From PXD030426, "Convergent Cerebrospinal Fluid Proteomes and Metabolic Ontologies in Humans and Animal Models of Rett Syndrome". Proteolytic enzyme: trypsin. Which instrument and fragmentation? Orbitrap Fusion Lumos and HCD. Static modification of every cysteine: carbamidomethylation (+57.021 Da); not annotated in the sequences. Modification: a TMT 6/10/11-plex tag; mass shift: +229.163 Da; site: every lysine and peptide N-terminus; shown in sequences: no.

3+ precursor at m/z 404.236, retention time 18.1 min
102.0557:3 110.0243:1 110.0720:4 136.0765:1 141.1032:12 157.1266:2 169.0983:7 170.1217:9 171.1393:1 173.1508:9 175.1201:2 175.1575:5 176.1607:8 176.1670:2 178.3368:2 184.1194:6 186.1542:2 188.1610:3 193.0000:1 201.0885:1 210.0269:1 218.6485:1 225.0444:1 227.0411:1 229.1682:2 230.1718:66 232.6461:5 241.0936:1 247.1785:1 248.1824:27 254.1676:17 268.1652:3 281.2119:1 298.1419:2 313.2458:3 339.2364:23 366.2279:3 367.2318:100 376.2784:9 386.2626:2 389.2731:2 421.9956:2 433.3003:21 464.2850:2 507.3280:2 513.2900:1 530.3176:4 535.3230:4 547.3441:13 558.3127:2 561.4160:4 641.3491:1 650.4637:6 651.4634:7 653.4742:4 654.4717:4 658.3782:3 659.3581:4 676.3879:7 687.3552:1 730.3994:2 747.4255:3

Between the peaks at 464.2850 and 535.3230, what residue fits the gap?
The difference is 71.0380, which corresponds to alanine (A), residue mass 71.0371.

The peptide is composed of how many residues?
7 residues.

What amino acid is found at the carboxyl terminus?
K = lysine.

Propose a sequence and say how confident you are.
{"HPAENGK": "99%"}

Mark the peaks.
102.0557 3 imm. E
110.0243 1 ?
110.0720 4 imm. H
136.0765 1 ?
141.1032 12 PA-CO internal
157.1266 2 ?
169.0983 7 PA internal
170.1217 9 ?
171.1393 1 ?
173.1508 9 ?
175.1201 2 ?
175.1575 5 ?
176.1607 8 ?
176.1670 2 ?
178.3368 2 ?
184.1194 6 b(1)²⁺
186.1542 2 ?
188.1610 3 ?
193.0000 1 ?
201.0885 1 AE internal
210.0269 1 ?
218.6485 1 ?
225.0444 1 ?
227.0411 1 ?
229.1682 2 ?
230.1718 66 cleaved tag
232.6461 5 b(2)²⁺
241.0936 1 ?
247.1785 1 ?
248.1824 27 ?
254.1676 17 ?
268.1652 3 b(3)²⁺
281.2119 1 ?
298.1419 2 PAE internal
313.2458 3 ?
339.2364 23 a(1)
366.2279 3 ?
367.2318 100 b(1)
376.2784 9 y(1)
386.2626 2 ?
389.2731 2 ?
421.9956 2 ?
433.3003 21 y(2)
464.2850 2 b(2)
507.3280 2 a(3)
513.2900 1 ?
530.3176 4 y(3)-NH3
535.3230 4 b(3)
547.3441 13 y(3)
558.3127 2 ?
561.4160 4 ?
641.3491 1 ?
650.4637 6 ?
651.4634 7 ?
653.4742 4 ?
654.4717 4 ?
658.3782 3 y(4)-H2O
659.3581 4 y(4)-NH3
676.3879 7 y(4)
687.3552 1 ?
730.3994 2 y(5)-NH3
747.4255 3 y(5)

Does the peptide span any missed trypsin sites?
No missed sites.

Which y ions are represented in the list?
y1, y2, y3, y4 and y5.